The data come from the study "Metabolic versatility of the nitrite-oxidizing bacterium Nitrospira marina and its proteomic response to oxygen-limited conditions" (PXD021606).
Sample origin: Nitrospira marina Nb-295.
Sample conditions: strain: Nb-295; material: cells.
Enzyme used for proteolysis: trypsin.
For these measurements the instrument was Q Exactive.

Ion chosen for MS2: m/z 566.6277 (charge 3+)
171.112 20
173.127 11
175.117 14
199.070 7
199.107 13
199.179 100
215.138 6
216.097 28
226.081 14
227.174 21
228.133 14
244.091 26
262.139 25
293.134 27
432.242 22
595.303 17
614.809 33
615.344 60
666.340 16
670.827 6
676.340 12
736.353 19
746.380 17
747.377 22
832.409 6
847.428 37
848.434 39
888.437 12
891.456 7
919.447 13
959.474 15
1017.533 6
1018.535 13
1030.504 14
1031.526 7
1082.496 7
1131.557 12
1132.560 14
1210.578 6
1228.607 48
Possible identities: unknown